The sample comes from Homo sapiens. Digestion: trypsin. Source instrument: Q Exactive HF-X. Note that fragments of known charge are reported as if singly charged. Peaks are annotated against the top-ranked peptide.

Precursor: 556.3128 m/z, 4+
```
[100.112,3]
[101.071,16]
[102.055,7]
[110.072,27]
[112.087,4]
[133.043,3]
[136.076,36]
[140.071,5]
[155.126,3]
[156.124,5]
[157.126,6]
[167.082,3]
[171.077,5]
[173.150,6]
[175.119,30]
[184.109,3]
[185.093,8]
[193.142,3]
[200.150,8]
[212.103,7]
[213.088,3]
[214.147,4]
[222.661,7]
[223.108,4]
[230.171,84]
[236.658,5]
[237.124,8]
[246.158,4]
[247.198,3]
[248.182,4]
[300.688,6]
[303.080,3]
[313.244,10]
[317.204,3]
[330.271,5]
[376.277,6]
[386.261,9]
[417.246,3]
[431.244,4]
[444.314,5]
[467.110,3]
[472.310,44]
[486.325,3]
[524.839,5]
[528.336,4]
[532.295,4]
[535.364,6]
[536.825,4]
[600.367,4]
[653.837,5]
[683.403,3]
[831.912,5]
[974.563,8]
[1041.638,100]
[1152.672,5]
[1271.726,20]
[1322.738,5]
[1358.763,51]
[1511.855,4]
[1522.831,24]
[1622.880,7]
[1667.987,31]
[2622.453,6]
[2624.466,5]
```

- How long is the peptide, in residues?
  Peptide length = 15 residues.

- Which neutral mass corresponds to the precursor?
  Evaluating 4 × (m/z − 1.00728) gives 2221.222 Da.

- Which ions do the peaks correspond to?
  101.071 imm Q
102.055 imm E
112.087 imm R-NH3
136.076 imm Y
175.119 y1
184.109 int PN-CO
212.103 int PN
230.171 intact tag
236.658 b2 2+
246.158 y2
300.688 b3 2+
444.314 a2
472.310 b2
486.325 int K[+229.1629]Q
600.367 b3
683.403 b4-H2O
1041.638 y7
1152.672 y8-H2O
1271.726 y9
1358.763 y10
1622.880 y12

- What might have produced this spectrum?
  NK[+229.1629]QTYSTEPNNLK[+229.1629]AR [99%]

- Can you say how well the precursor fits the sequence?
  Error in ppm: 0.0 (calculated m/z 556.3128).

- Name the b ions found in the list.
  b2 and b3.